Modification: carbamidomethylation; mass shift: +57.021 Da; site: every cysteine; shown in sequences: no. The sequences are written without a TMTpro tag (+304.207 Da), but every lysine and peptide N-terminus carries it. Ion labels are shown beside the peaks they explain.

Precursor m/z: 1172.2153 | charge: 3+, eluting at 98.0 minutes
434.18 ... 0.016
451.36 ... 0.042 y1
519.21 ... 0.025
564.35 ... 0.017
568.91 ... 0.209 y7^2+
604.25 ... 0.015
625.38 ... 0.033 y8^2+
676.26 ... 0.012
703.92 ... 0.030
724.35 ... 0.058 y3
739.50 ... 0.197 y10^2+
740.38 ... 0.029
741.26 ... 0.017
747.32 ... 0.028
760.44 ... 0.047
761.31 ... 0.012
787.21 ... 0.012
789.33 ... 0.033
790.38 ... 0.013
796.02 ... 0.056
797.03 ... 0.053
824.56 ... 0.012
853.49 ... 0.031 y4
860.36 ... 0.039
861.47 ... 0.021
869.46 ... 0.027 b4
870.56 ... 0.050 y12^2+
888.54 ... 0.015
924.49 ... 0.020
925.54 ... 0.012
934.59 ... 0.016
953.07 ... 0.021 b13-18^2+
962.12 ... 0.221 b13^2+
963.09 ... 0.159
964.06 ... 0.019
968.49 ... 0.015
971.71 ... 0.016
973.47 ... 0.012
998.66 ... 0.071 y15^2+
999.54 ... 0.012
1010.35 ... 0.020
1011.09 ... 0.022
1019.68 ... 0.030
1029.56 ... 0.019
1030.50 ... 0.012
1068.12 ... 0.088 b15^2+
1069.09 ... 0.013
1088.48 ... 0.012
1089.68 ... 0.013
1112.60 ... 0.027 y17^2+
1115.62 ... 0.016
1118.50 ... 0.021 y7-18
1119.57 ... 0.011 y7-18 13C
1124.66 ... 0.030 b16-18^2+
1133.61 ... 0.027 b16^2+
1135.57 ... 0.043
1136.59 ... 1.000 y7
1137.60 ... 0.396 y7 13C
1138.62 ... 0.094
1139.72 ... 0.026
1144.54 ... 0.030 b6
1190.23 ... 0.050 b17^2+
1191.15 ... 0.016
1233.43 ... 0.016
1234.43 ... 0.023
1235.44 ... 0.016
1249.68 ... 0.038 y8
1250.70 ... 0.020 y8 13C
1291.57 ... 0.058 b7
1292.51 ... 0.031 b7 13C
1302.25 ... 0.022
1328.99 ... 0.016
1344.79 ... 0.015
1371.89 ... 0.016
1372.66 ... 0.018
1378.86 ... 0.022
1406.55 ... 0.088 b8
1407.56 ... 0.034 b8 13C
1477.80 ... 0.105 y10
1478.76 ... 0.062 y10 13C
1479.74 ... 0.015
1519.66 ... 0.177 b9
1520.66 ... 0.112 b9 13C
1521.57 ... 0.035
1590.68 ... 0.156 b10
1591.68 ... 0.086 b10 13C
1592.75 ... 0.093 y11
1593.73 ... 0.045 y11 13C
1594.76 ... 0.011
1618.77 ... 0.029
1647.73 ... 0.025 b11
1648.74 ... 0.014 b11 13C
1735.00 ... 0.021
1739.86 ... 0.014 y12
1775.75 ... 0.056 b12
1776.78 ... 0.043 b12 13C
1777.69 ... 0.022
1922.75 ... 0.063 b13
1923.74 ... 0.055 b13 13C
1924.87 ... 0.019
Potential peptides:
  EFCQCDFDIAGQFDPMIPDAECLK 0.99
Modified residues: only the fixed ones
Chemical formula: C141[13C]14H234N32[15N]4O48S4
Theoretical neutral mass: 3513.6210 Da
Precursor mass error: +0.9 ppm
Intensity explained: 74%
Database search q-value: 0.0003
Observed mass: 3513.624 Da
Residues the ladder does not order: E1-Q4, C5-D6, P18-A20, C22-L23

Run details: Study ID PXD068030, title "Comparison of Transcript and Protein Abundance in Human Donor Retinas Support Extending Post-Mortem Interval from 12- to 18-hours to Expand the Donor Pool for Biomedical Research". Sampled organism(s): Homo sapiens. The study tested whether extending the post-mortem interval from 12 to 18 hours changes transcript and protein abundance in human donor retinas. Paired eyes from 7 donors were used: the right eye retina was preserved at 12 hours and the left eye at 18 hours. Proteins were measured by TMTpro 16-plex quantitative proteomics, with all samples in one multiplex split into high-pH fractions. The sample: material: retina (macular punch inferior to fovea); mixed in multiplex: post-mortem interval 12 h and 18 h, 7 donors; fraction: high pH fraction 25% acetonitrile. Digest: trypsin. Spectra were acquired by CID fragmentation; the instrument was Orbitrap Eclipse. Fragments were measured at unit resolution, so match them within 0.5 m/z.